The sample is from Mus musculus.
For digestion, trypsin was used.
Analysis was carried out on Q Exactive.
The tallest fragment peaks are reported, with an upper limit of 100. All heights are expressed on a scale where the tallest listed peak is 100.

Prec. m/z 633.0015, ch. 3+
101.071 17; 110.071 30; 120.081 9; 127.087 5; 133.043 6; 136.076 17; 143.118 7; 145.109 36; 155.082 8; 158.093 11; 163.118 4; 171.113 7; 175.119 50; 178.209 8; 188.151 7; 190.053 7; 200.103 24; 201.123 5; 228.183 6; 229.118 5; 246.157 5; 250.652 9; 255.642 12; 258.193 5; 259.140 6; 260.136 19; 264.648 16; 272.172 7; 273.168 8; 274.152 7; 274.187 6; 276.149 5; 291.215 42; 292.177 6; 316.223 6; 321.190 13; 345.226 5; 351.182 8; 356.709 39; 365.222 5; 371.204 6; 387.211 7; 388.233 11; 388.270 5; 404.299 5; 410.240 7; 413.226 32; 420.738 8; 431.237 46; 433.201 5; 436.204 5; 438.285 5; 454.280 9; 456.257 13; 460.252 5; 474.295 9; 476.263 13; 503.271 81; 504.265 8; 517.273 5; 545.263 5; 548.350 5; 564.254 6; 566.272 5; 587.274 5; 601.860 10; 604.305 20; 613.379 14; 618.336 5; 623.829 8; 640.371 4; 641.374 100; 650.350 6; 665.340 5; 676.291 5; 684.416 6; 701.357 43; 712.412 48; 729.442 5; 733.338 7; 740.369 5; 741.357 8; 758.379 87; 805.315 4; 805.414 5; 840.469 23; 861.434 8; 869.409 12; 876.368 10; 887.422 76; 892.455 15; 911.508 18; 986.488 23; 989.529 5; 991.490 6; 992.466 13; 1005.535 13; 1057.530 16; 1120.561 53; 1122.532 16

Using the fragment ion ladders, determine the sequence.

Precursor m/z 633.0015, charge 3+, neutral mass 1895.983 Da.

y ladder from the C-terminus, baseline water + proton = 19.018:
y1 175.119: +156.101 = R
y2 274.187: +99.068 = V
y3 388.233: +114.046 = N
y4 517.273: +129.040 = E
y5 604.305: +87.032 = S
y6 701.357: +97.052 = P
y7 758.379: +57.022 = G
y8 887.422: +129.043 = E
y9 986.488: +99.066 = V
y10 1057.530: +71.042 = A
Last y -> MH+ (whole peptide): 839.46 = a gap that this step does not resolve

b-ion series, N-terminus onward, starting at 1.007 (a proton):
b1 273.168: +272.161 = Q with the terminal +144.10
b3 431.237: +158.069 = a gap that may be A + S, or G + T (this step gives no order)
b5 641.374: +210.137 = a gap that may be L/I + P (this step gives no order)
b6 712.412: +71.038 = A
b7 840.469: +128.057 = Q
b8 911.508: +71.039 = A

Result: [iTRAQ4plex]-Q[gap 158.069][gap 210.137]AQAVEGPSENVR, incomplete where a mass is shown.

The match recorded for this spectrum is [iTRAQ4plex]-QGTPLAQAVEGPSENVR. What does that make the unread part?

GT weighs 158.069, for the gap of 158.069.
PL weighs 210.137, for the gap of 210.137.
Whole peptide: calculated 1895.982 Da, measured 1895.983.

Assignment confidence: near certain, 99%
Marked peaks: 101.071 imm(Q), 127.087 int GP-CO, 143.118 int AV-CO, 145.109 whole tag, 155.082 int GP, 158.093 y1-NH3, 171.113 int AV, 175.119 y1, 200.103 int AQ, 201.123 int VE-CO, 229.118 int VE, 259.140 y4 2+, 273.168 b1, 274.187 y2, 351.182 y6 2+, 371.204 y3-NH3, 388.233 y3, 410.240 int PLAQ, 413.226 b3-H2O, 431.237 b3, 517.273 y4, 587.274 y5-NH3, 604.305 y5, 613.379 a5, 641.374 b5, 684.416 a6, 701.357 y6, 712.412 b6, 740.369 y7-H2O, 741.357 y7-NH3, 758.379 y7, 840.469 b7, 869.409 y8-H2O, 887.422 y8, 911.508 b8, 986.488 y9, 1057.530 y10